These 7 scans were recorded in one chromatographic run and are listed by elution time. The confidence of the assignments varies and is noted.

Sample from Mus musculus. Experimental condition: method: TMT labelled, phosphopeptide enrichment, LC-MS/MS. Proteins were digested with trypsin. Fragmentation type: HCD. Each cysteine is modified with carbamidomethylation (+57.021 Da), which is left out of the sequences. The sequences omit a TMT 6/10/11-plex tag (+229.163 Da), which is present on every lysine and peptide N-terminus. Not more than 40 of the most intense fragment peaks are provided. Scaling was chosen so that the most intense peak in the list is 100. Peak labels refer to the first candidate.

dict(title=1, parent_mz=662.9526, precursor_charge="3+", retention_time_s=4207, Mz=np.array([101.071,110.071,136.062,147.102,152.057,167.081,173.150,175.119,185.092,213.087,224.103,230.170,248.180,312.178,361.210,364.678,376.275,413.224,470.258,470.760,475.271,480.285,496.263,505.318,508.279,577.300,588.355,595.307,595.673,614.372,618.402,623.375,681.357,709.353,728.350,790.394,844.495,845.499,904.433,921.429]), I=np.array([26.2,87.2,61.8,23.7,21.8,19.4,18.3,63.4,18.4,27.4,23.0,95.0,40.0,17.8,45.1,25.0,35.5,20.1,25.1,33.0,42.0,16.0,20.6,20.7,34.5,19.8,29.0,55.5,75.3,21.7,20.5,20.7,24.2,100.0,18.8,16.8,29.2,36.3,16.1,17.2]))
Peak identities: 709.353 (b4); 230.170 (tag ion); 110.071 (imm H); 175.119 (y1); 595.307 (b3); 361.210 (b1); 508.279 (b2); 364.678 (y6++); 681.357 (a4); 496.263 (y4-CH4SO); 413.224 (y3); 577.300 (b3-H2O); 728.350 (y6); 312.178 (y2); 921.429 (b6); 480.285 (a2)
Match: MFSNPDNGS(ph)PAM(ox)THR (99%)
Molecular formula: C76[13C]4H125N23[15N]O29PS2 | Precursor error: +1.6 ppm | Intensity explained: 48% | Precursor neutral mass: 1985.836 Da | Order not shown by the fragments: P5-D6, N7-S9, P10-M12

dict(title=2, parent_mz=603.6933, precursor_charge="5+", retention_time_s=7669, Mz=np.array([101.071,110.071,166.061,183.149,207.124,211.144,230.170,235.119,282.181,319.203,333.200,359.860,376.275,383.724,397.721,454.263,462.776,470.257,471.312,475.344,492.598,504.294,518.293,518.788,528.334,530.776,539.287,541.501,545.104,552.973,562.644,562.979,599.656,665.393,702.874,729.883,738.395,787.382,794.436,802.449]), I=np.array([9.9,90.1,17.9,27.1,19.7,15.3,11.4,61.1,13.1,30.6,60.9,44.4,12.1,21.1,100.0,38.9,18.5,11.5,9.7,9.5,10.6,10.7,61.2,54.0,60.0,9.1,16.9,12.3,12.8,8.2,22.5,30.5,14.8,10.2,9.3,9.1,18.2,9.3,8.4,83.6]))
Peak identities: 397.721 (y5++); 518.293 (y7++); 454.263 (y6++); 376.275 (y1); 230.170 (tag ion); 101.071 (imm Q); 794.436 (y5)
Match: IMTGS(ph)FEFPEEEWSQISEMAK (20%) or IMT(ph)GSFEFPEEEWSQISEMAK (15%)
Localization is not certain.
Precursor neutral mass: 3013.430 Da

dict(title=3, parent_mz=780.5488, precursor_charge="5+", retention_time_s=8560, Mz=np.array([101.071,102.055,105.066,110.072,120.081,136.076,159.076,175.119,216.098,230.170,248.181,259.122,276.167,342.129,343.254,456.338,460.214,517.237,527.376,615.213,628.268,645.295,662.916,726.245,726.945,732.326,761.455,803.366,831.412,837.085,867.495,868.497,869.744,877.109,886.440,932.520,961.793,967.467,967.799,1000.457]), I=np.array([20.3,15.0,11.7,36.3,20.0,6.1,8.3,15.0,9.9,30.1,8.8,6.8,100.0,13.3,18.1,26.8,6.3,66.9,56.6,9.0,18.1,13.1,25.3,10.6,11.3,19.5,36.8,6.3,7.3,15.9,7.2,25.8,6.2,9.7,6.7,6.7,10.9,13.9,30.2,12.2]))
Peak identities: 276.167 (y2); 517.237 (y5-H3PO4); 527.376 (b3); 761.455 (b10-H3PO4++); 110.072 (imm H); 230.170 (tag ion); 456.338 (b2); 868.497 (b6); 662.916 (b8++); 101.071 (imm Q); 120.081 (imm F); 732.326 (y7-H3PO4); 343.254 (b1); 175.119 (y1); 102.055 (imm E); 342.129 (int PED); 645.295 (y6-H3PO4); 726.945 (b9++); 726.245 (y6-NH3); 216.098 (int SQ); 615.213 (y5); 159.076 (int AS); 867.495 (b12-H3PO4++); 259.122 (y5-H3PO4++); 803.366 (y8-H3PO4); 460.214 (y4-H3PO4); 869.744 (b18+++)
Match: LLAPEDVKQS(ph)PDEFCHSDFEDASQGS(ph)DTR (95%)
Molecular formula: C153[13C]8H248N40[15N]2O64P2S | Precursor error: +5.9 ppm | Intensity explained: 80% | Precursor neutral mass: 3897.708 Da | Order not shown by the fragments: P4-D6, V7-K8, S10-D18, F19-Q24, G25-D27

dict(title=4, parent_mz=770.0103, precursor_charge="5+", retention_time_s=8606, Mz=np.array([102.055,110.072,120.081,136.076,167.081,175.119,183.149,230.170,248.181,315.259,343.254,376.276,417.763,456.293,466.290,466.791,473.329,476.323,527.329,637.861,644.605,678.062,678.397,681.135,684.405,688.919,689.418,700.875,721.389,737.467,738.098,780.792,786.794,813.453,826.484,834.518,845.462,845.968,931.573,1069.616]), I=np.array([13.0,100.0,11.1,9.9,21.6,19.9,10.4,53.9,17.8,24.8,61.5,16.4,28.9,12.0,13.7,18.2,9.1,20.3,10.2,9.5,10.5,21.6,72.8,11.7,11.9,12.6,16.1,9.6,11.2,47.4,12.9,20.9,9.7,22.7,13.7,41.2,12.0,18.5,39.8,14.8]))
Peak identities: 110.072 (imm H); 343.254 (b1); 230.170 (tag ion); 737.467 (y7); 834.518 (y8); 931.573 (y9); 417.763 (y8++); 315.259 (a1); 476.323 (b5++); 175.119 (y1); 689.418 (b10++ iso1); 466.290 (y9++); 688.919 (b10++); 456.293 (y4); 120.081 (imm F); 527.329 (y5)
Match: LPPGKPGVGDVSRPFS(ph)PPIHSSS(ph)PPPIAPLAR (35%) or LPPGKPGVGDVSRPFSPPIHS(ph)SS(ph)PPPIAPLAR (15%) or LPPGKPGVGDVS(ph)RPFSPPIHSSS(ph)PPPIAPLAR (10%) or LPPGKPGVGDVSRPFSPPIHSS(ph)S(ph)PPPIAPLAR (10%)
Localization is not certain.
Precursor neutral mass: 3845.015 Da

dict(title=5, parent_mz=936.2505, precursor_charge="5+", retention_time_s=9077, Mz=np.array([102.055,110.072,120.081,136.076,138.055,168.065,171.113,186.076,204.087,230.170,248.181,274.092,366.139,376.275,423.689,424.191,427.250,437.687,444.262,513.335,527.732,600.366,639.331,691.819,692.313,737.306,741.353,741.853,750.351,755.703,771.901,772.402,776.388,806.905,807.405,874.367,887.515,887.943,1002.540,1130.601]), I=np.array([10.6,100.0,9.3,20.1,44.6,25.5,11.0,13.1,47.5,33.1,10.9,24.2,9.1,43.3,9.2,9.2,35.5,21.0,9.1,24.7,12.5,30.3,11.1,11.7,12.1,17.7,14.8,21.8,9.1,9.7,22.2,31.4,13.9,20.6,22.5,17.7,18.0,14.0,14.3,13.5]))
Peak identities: 110.072 (imm H); 376.275 (y1); 427.250 (b2-H3PO4); 230.170 (tag ion); 772.402 (y12++ iso1); 600.366 (y3); 513.335 (y2); 807.405 (y13-NH3++ iso1); 771.901 (y12++); 741.853 (b12-H3PO4++ iso1); 437.687 (b5++); 806.905 (y13-NH3++); 136.076 (imm Y); 887.515 (y6); 737.306 (b4); 874.367 (b5); 741.353 (b12-H3PO4++); 1002.540 (y7); 887.943 (y14-H2O++); 776.388 (b5-H3PO4); 1130.601 (y8); 527.732 (b7-H3PO4++); 691.819 (b11-H3PO4++); 639.331 (b4-H3PO4); 171.113 (int LG); 102.055 (imm E); 444.262 (y6++)
Match: QS(ph)PDHPT(ph)LGASVLHITENGPTEVDYSPSDIQDSSLSHK (65%) or QS(ph)PDHPTLGASVLHITENGPTEVDYS(ph)PSDIQDSSLSHK (10%) or QS(ph)PDHPTLGAS(ph)VLHITENGPTEVDYSPSDIQDSSLSHK (10%)
Localization is not certain.
Precursor neutral mass: 4676.216 Da

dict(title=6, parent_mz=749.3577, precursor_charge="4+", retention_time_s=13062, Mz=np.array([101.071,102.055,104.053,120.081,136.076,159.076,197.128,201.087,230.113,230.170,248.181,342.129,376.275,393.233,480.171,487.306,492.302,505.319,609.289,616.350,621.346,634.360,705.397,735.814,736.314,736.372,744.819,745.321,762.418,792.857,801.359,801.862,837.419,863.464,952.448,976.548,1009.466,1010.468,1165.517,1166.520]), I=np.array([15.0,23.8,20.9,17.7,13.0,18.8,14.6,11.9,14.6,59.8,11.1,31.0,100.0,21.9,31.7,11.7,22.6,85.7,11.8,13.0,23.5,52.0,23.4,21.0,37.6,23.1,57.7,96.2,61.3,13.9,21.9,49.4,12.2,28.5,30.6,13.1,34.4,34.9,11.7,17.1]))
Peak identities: 376.275 (y1); 505.319 (y2); 762.418 (y5); 230.170 (tag ion); 634.360 (y3); 1010.468 (b7 iso1); 1009.466 (b7); 342.129 (int PED); 952.448 (b6); 863.464 (y6); 102.055 (imm E); 621.346 (b3); 705.397 (y4); 736.372 (b4); 492.302 (b2); 393.233 (b1); 104.053 (imm M); 159.076 (int TG); 230.113 (int TGA); 976.548 (y7); 616.350 (y3-H2O); 136.076 (imm Y); 837.419 (b5); 201.087 (int AE); 487.306 (y2-H2O); 1165.517 (b9-H3PO4)
Match: YVEDTDGSS(ph)PEDLMAVLTGAEEK (80%) or YVEDTDGS(ph)SPEDLMAVLTGAEEK (20%)
Localization is not certain.
Precursor neutral mass: 2993.402 Da

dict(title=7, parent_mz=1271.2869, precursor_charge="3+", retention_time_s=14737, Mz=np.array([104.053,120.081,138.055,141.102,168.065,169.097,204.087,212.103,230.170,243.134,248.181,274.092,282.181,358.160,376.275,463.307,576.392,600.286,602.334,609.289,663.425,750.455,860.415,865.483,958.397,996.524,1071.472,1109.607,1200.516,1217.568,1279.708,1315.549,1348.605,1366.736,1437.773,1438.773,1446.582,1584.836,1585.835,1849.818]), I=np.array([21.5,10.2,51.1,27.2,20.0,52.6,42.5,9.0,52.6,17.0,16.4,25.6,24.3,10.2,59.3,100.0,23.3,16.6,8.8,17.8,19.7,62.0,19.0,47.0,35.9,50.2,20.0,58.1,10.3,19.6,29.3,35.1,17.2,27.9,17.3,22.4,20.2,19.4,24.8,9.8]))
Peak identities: 463.307 (y2); 750.455 (y5); 376.275 (y1); 1109.607 (y8); 169.097 (int PA); 230.170 (tag ion); 996.524 (y7); 865.483 (y6); 958.397 (b6); 1315.549 (b9); 1279.708 (y10); 1366.736 (y11); 141.102 (int PA-CO); 1585.835 (y13 iso1); 282.181 (int PAI); 576.392 (y3); 1438.773 (y12 iso1); 104.053 (imm M); 1446.582 (b10); 1071.472 (b7); 663.425 (y4); 1217.568 (b9-H3PO4); 1584.836 (y13); 860.415 (b6-H3PO4); 1437.773 (y12); 1348.605 (b10-H3PO4); 243.134 (int EL); 1200.516 (b8); 120.081 (imm F); 358.160 (int LED); 212.103 (int NP); 602.334 (b4-H3PO4)
Match: TTTS(ph)EELEDMLESGNPAIFASGIIMDSSISK (45%) or TTT(ph)SEELEDMLESGNPAIFASGIIMDSSISK (20%) or TT(ph)TSEELEDMLESGNPAIFASGIIMDSSISK (20%) or T(ph)TTSEELEDMLESGNPAIFASGIIMDSSISK (10%)
Localization is not certain.
Precursor neutral mass: 3810.839 Da